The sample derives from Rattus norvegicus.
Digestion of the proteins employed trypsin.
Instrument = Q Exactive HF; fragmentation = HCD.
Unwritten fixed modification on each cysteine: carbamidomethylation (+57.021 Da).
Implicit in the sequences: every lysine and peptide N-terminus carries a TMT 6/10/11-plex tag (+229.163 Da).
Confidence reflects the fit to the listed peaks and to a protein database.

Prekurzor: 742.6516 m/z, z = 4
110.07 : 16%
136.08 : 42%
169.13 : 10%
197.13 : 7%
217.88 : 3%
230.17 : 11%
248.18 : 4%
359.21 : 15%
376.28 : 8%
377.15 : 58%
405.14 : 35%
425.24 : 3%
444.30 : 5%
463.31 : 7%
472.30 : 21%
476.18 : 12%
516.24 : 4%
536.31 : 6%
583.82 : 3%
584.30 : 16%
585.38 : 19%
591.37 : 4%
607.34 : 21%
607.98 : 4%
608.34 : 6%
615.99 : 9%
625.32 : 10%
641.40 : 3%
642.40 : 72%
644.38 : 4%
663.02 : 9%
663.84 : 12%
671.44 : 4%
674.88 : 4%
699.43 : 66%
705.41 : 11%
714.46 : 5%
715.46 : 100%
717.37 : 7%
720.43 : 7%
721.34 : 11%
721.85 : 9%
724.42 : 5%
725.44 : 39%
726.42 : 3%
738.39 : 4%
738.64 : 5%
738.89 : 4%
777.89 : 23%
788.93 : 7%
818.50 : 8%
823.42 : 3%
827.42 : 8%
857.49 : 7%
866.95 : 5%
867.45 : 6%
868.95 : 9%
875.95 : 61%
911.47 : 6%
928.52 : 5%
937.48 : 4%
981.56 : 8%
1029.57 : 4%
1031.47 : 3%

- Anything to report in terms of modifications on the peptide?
  No, nothing to report.

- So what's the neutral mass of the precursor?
  Taking the proton mass 1.00728 off the m/z and then multiplying by 4 gives 2966.577 Da.

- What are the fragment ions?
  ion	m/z
y1 +K	376.28
y2 +S	463.31
y3 +Q	591.37
y4 +N	705.41
y5 +L	818.50
y6 +Y	981.56
b7^2	674.88
b9^2 +VE	788.93
b10^2 +C	868.95
b11^2 +H	937.48
b11^3	625.32
b12^3 +L	663.02
b13^3 +Y	717.37
y8-18^2	607.34
precursor-17^4	738.39
Imm-H	110.07
Imm-Y	136.08
intact tag	230.17
precursor-17^4 iso1	738.64

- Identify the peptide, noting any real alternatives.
  YKPVCNQVECHLYLNQSK
How sure: 99%

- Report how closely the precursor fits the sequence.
  From the calculated m/z, 742.6502, an error of +1.9 ppm follows.